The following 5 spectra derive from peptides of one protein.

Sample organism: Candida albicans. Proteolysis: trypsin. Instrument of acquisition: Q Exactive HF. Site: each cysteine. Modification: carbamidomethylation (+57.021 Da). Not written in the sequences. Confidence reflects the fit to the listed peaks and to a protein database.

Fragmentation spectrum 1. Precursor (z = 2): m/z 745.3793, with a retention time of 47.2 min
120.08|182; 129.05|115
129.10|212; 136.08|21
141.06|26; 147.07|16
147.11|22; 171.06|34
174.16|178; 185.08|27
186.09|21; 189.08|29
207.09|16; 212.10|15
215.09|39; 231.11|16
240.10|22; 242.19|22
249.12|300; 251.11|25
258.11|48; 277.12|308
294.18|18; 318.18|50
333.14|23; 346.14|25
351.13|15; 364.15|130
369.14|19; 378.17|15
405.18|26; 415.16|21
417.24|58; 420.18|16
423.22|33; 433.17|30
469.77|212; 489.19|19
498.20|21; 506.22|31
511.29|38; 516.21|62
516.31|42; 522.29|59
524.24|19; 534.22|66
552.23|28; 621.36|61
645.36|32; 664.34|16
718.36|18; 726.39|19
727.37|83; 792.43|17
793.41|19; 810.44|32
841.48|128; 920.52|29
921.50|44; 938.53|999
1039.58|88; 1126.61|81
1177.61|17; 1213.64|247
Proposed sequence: FESSTPPVEVVGNK (99%)
Matched peaks:
147.11  y1
318.18  y3
417.24  y4
516.31  y5
645.36  y6
841.48  y8
938.53  y9
469.77  y9++
1039.58  y10
1126.61  y11
1213.64  y12
277.12  b2
364.15  b3
552.23  b5
129.10  y1-H2O
920.52  y9-H2O
921.50  y9-NH3
511.29  y10-H2O++
346.14  b3-H2O
433.17  b4-H2O
534.22  b5-H2O
249.12  a2
524.24  a5
294.18  int(PPV)
423.22  int(PPVE)
522.29  int(PPVEV)
621.36  int(PPVEVV)
120.08  Imm-F

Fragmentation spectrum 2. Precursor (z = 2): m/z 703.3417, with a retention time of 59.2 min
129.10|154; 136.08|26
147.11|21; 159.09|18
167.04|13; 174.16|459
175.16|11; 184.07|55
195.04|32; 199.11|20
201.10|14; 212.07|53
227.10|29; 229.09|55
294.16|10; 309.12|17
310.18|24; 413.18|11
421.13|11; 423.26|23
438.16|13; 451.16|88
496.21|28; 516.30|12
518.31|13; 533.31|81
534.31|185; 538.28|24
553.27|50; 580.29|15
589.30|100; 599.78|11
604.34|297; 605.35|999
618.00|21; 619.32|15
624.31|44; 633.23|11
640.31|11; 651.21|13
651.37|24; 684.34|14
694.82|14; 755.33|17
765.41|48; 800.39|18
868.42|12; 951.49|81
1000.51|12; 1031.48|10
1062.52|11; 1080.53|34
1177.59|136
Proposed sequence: NNPEWNLDLYK (99%)
Matched peaks:
147.11  y1
310.18  y2
423.26  y3
538.28  y4
651.37  y5
765.41  y6
951.49  y7
1080.53  y8
1177.59  y9
589.30  y9++
229.09  b2
129.10  y1-H2O
1062.52  y8-H2O
580.29  y9-H2O++
212.07  b2-NH3
309.12  b3-NH3
438.16  b4-NH3
201.10  a2
694.82  precursor-NH3++
413.18  int(PEW)
640.31  int(PEWNL)
755.33  int(PEWNLD)
136.08  Imm-Y
159.09  Imm-W

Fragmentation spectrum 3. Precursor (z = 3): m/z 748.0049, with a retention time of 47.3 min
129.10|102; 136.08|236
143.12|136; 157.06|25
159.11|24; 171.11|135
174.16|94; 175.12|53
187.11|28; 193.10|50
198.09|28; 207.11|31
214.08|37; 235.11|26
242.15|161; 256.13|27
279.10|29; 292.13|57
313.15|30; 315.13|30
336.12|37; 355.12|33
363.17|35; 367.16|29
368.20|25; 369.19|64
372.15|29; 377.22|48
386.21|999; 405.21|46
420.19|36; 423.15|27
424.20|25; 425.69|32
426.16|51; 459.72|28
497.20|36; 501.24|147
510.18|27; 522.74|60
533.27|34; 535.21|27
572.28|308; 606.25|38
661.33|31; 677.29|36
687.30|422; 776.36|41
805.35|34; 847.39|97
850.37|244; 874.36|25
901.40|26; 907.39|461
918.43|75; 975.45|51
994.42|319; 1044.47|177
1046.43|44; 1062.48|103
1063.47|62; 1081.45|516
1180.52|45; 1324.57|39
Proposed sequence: GIAYQQDAAGSVSSGYDADPNR (99%)
Matched peaks:
175.12  y1
386.21  y3
501.24  y4
572.28  y5
687.30  y6
850.37  y7
425.69  y7++
907.39  y8
994.42  y9
1081.45  y10
1180.52  y11
1324.57  y13
171.11  b2
242.15  b3
405.21  b4
533.27  b5
661.33  b6
776.36  b7
847.39  b8
918.43  b9
975.45  b10
1062.48  b11
368.20  y3-H2O
369.19  y3-NH3
901.40  b9-NH3
1044.47  b11-H2O
143.12  a2
377.22  a4
159.11  int(SV-CO)
187.11  int(SV)
207.11  int(AY-CO)
235.11  int(AY)
279.10  int(YD)
292.13  int(YQ)
315.13  int(QDA)
336.12  int(GYD)
363.17  int(AYQ)
372.15  int(QQD)
420.19  int(YQQ)
423.15  int(SGYD)
535.21  int(YQQD)
136.08  Imm-Y

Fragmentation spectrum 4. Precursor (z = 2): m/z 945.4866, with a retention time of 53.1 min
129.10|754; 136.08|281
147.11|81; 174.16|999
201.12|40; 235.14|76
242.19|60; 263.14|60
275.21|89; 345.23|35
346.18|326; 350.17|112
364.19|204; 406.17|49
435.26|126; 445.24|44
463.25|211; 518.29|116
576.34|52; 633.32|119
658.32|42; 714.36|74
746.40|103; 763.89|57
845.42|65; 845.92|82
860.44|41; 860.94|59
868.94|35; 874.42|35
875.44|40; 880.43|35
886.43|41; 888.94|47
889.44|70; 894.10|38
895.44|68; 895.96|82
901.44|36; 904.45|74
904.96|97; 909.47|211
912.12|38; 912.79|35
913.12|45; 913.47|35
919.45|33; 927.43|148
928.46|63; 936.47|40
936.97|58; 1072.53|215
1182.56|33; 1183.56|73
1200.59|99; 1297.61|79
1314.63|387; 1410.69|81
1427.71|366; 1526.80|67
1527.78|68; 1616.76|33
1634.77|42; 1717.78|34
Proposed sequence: LSYVLNQYYLDQDKK (99%)
Matched peaks:
147.11  y1
275.21  y2
518.29  y4
633.32  y5
746.40  y6
909.47  y7
1072.53  y8
1200.59  y9
1314.63  y10
1427.71  y11
714.36  y11++
763.89  y12++
845.42  y13++
888.94  y14++
201.12  b2
364.19  b3
463.25  b4
576.34  b5
129.10  y1-H2O
1183.56  y9-NH3
1297.61  y10-NH3
1410.69  y11-NH3
880.43  y14-NH3++
346.18  b3-H2O
445.24  b4-H2O
435.26  a4
936.47  precursor-H2O++
936.97  precursor-NH3++
235.14  int(YV-CO)
263.14  int(YV)
350.17  int(SYV)
406.17  int(NQY)
136.08  Imm-Y
845.92  y13++ M+1
889.44  y14++ M+1

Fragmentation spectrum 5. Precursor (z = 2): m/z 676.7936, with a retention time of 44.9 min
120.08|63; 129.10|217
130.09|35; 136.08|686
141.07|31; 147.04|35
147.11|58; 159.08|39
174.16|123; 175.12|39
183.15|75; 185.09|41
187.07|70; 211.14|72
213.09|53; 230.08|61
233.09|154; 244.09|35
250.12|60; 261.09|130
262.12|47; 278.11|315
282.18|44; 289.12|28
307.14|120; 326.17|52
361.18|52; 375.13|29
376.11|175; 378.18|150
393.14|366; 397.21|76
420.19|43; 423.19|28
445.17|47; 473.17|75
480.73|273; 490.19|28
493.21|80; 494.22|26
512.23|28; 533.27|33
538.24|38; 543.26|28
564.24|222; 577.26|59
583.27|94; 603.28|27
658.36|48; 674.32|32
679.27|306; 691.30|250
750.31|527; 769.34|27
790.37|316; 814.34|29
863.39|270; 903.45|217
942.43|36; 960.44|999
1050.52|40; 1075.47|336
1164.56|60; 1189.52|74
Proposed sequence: YNDPLADADACK (99%)
Matched peaks:
147.11  y1
307.14  y2
378.18  y3
493.21  y4
564.24  y5
679.27  y6
750.31  y7
863.39  y8
960.44  y9
480.73  y9++
1075.47  y10
538.24  y10++
1189.52  y11
278.11  b2
393.14  b3
490.19  b4
603.28  b5
129.10  y1-H2O
130.09  y1-NH3
942.43  y9-H2O
261.09  b2-NH3
375.13  b3-H2O
376.11  b3-NH3
473.17  b4-NH3
250.12  a2
159.08  int(AD-CO)
183.15  int(PL-CO)
185.09  int(DP-CO)
187.07  int(AD)
211.14  int(PL)
213.09  int(DP)
230.08  int(ND)
282.18  int(PLA)
326.17  int(DPL)
397.21  int(DPLA)
583.27  int(PLADAD)
136.08  Imm-Y

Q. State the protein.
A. pH-responsive protein 1 (PHR1, P43076).

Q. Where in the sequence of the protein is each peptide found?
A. FESSTPPVEVVGNK (22-35), GIAYQQDAAGSVSSGYDADPNR (49-70), YNDPLADADACK (72-83), NNPEWNLDLYK (136-146), LSYVLNQYYLDQDKK (438-452).

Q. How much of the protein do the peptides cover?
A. 74 of 548 amino acid residues (14%).